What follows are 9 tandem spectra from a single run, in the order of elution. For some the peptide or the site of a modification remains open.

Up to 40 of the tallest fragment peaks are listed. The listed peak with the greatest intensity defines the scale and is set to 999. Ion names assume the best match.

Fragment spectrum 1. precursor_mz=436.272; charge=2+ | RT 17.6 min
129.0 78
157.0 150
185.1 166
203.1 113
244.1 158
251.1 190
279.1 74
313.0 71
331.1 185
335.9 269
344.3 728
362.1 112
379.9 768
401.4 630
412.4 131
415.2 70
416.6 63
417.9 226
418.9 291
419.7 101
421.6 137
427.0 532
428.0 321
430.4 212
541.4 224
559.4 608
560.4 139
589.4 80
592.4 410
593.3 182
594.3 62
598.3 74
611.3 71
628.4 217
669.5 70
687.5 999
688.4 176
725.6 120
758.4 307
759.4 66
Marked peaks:
  244.1 y2
  331.1 y3
  430.4 y4
  559.4 y5
  687.5 y6
  344.3 y6²⁺
  758.4 y7
  379.9 y7²⁺
  185.1 b2
  541.4 b5
  628.4 b6
  725.6 b7
  129.0 y1-H2O
  669.5 y6-H2O
  611.3 b6-NH3
  157.0 a2
  427.0 precursor-H2O²⁺
  560.4 y5 isotope
  688.4 y6 isotope
  759.4 y7 isotope
Peptide candidates:
  IAKEVSPK [0.99]
Monoisotopic mass: 870.5175 Da; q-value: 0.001; Residues whose order the peaks leave open: none

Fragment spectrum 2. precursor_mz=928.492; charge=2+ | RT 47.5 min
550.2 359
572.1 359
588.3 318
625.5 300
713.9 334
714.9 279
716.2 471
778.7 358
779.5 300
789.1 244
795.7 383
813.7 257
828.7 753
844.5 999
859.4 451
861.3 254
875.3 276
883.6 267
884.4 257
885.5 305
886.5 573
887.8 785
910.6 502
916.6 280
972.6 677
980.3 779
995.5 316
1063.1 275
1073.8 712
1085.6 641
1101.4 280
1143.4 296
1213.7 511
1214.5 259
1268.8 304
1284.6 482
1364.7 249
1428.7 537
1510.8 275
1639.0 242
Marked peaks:
  588.3 y5
  716.2 y6
  844.5 y7
  972.6 y8
  1085.6 y9
  1213.7 y10
  1284.6 y11
  1428.7 y13
  828.7 y15²⁺
  572.1 b6
  1268.8 b12
  1510.8 b14
  1364.7 b13-NH3
  1639.0 b15 or y15-NH3
  1214.5 y10 isotope
Peptide candidates:
  AEVQGSAQLQQQLEQAK [0.50]
  AEVQGSAQIQQQLEQAK [0.50]

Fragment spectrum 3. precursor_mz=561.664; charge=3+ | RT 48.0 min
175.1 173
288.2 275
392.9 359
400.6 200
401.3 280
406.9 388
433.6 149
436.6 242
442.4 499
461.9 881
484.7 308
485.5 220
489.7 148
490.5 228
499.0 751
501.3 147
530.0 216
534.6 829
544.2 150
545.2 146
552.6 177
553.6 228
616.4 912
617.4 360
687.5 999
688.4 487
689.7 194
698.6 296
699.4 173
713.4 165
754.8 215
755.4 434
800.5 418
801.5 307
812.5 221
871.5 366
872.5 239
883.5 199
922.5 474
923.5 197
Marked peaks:
  175.1 y1
  288.2 y2
  501.3 y4
  616.4 y5
  687.5 y6
  800.5 y7
  871.5 y8
  436.6 y8²⁺
  713.4 b8
  812.5 b9
  406.9 b9²⁺
  883.5 b10
  442.4 b10²⁺
  499.0 b11²⁺
  534.6 b12²⁺
  698.6 b15²⁺
  754.8 b16²⁺
  617.4 y5 isotope
  688.4 y6 isotope
  872.5 y8 isotope
Peptide candidates:
  SLKAAGQGVALADNVIR [0.99]
Monoisotopic mass: 1681.9475 Da; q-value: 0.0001; Residues whose order the peaks leave open: S1-G8, N14-V15

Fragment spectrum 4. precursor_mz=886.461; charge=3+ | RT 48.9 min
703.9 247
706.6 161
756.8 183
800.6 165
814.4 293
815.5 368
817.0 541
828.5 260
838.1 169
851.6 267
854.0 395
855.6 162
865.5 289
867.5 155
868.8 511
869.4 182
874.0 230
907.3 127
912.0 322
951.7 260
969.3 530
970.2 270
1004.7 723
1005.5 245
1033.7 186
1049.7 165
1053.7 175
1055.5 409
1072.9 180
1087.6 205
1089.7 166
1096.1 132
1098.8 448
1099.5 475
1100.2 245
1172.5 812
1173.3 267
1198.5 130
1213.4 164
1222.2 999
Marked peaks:
  854.0 y15²⁺
  969.3 y17²⁺
  1004.7 y18²⁺
  1055.5 y19²⁺
  703.9 y19³⁺
  1098.8 y20²⁺
  1172.5 y21²⁺
Peptide candidates:
  SQVFSTADDNQNAVTIHVLQGERK [0.90]
Monoisotopic mass: 2656.3205 Da; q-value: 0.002; Residues whose order the peaks leave open: S1-V3, N10-K24

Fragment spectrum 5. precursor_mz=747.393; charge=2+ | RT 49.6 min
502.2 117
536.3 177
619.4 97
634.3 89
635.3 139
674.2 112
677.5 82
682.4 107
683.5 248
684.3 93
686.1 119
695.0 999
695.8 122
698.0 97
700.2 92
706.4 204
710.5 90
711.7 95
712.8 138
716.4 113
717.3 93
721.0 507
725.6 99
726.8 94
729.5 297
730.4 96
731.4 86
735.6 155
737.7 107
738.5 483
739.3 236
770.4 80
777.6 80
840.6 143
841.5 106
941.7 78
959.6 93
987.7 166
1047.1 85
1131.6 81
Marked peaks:
  536.3 y6
  635.3 y7
  706.4 y8
  777.6 y9
  987.7 y11
  1131.6 y13
  683.5 y15²⁺
  700.2 b7-NH3
  770.4 b8-H2O
  941.7 b10-NH3
  738.5 precursor-H2O²⁺
Peptide candidates:
  QAYSGPLAAVTGSSGK [0.90]
Monoisotopic mass: 1492.7522 Da; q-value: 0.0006; Residues whose order the peaks leave open: A2-Y3, S4-G5, P6-L7, T11-K16

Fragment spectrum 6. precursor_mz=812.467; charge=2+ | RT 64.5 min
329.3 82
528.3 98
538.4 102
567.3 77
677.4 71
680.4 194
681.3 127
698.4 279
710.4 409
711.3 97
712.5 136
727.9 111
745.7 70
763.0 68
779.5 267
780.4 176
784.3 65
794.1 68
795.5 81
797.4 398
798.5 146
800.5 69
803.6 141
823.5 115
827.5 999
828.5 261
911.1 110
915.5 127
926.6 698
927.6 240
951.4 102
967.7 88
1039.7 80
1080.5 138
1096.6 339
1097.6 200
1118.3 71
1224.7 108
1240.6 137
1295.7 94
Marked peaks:
  827.5 y7
  926.6 y8
  1039.7 y9
  1096.6 y10
  1224.7 y11
  1295.7 y12
  712.5 y13²⁺
  329.3 b3
  528.3 b5
  698.4 b7
  797.4 b8
  567.3 b6-H2O
  680.4 b7-H2O
  779.5 b8-H2O
  803.6 precursor-H2O²⁺
  798.5 b8 isotope
  828.5 y7 isotope
  927.6 y8 isotope
  1097.6 y10 isotope
Peptide candidates:
  SIQAQGIVPDIVVER [0.99]
Monoisotopic mass: 1622.8992 Da; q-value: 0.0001; Residues whose order the peaks leave open: S1-I2, P9-R15

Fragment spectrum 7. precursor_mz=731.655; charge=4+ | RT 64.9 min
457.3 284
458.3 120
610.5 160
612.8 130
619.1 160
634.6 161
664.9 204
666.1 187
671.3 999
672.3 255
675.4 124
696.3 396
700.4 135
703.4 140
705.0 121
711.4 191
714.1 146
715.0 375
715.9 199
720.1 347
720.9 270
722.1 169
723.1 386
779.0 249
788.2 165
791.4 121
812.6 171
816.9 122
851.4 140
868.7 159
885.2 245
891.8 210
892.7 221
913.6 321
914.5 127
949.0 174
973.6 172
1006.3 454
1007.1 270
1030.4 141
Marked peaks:
  715.0 y13²⁺
  779.0 y14²⁺
  1006.3 y18²⁺
  705.0 y19³⁺
  812.6 b7
  913.6 b8
  457.3 b8²⁺
  885.2 b15²⁺
  671.3 y18³⁺ or y12²⁺
  914.5 b8 isotope
Peptide candidates:
  RVNLDTITPEEVQSWKPGETVLLNGK [0.45]
  RVNLDTLTPEEVQSWKPGETVLLNGK [0.45]

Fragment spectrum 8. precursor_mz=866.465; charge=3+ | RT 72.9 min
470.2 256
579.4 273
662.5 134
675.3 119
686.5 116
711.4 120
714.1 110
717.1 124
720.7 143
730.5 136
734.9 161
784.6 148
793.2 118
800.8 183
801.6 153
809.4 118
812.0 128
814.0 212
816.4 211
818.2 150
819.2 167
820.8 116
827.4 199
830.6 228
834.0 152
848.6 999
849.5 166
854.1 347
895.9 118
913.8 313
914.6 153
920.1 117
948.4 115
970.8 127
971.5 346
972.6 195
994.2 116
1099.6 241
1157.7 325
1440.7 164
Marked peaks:
  662.5 y6
  848.6 y8
  1157.7 y11
  579.4 y11²⁺
  814.0 y16²⁺
  970.8 y19²⁺
  971.5 b10
  1440.7 b15
  470.2 b5-H2O
  972.6 b10 isotope
Peptide candidates:
  GMVAEVAKNAPADADPLVSVLETTAK [0.60]
  anything else [0.40]

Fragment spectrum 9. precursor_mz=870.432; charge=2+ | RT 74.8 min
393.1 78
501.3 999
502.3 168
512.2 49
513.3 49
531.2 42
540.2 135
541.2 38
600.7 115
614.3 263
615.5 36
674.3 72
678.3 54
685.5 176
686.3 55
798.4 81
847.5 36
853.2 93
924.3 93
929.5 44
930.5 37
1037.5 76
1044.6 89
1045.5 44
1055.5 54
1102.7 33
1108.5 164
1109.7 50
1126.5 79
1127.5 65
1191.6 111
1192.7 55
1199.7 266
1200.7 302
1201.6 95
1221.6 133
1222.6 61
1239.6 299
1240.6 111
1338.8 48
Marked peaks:
  501.3 y5
  614.3 y6
  685.5 y7
  798.4 y8
  929.5 y9
  1044.6 y10
  1191.6 y11
  1338.8 y12
  1055.5 b10
  1126.5 b11
  1239.6 b12
  531.2 b6-H2O
  678.3 b7-H2O
  924.3 b9-H2O
  1037.5 b10-H2O
  1108.5 b11-H2O
  1221.6 b12-H2O
  502.3 y5 isotope
  615.5 y6 isotope
  686.3 y7 isotope
  1045.5 y10 isotope
  1109.7 b11-H2O isotope
  1127.5 b11 isotope
  1192.7 y11 isotope
  1222.6 b12-H2O isotope
  1240.6 b12 isotope
Peptide candidates:
  EGAGSFFDMLAIPADAK [0.99]
Monoisotopic mass: 1738.8236 Da; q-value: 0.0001; Residues whose order the peaks leave open: E1-S5, P13-K17

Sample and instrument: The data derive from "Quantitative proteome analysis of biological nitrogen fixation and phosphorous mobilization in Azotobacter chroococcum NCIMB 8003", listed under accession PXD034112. Experimental condition: organism: Azotobacter chroococcum; strain: NCIMB 8003; material: cells. Protease used: trypsin. How were the spectra acquired? On Orbitrap Fusion, using CID. Low-resolution MS/MS; allow 0.5 m/z on fragment masses.